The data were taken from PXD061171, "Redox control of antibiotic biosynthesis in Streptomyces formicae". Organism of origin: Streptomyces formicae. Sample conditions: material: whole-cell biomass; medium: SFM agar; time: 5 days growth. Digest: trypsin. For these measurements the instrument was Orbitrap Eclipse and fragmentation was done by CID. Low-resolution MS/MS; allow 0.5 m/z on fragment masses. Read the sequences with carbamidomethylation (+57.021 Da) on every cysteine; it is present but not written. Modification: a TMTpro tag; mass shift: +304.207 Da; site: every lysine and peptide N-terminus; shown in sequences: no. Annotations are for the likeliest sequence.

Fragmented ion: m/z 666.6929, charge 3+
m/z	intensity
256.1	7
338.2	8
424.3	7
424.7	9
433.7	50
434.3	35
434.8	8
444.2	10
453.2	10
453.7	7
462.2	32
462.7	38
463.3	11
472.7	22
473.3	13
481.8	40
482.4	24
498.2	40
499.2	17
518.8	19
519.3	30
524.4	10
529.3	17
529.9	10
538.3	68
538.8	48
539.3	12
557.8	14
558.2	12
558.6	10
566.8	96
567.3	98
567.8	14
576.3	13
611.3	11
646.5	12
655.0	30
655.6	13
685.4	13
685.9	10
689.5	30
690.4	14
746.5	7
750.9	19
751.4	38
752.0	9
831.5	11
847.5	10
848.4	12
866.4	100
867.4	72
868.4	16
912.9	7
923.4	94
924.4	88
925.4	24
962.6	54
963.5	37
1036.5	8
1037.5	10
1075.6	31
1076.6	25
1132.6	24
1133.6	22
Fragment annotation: 338.2 = y2, 424.3 = b6++, 433.7 = y7++, 462.7 = y8++, 498.2 = y3, 499.2 = y3 isotope, 518.8 = y9++, 519.3 = b2, 529.3 = b8-H2O++, 538.3 = b8++, 557.8 = b9-H2O++, 567.3 = b9++, 576.3 = y10++ or b3, 611.3 = y4, 646.5 = y12-H2O++, 655.6 = y12++, 685.4 = b12-H2O++, 689.5 = b4, 690.4 = b4 isotope, 746.5 = b5, 751.4 = b13++, 847.5 = b6, 848.4 = y7-H2O, 866.4 = y7, 912.9 = b15++, 923.4 = y8, 962.6 = b7, 963.5 = b7 isotope, 1036.5 = y9, 1075.6 = b8, 1076.6 = b8 isotope, 1132.6 = b9, 1133.6 = b9 isotope
What it could be:
1. TIGLGTDIGPTGICYR | 0.99
Mods: only the fixed ones; Molecular formula: C81[13C]7H145N21[15N]2O27S; Calculated monoisotopic mass: 1997.0577 Da; Precursor mass error: -0.4 ppm; Measured neutral mass: 1997.057 Da; Stretches of unproven order: T1-I2, G3-L4, P10-G12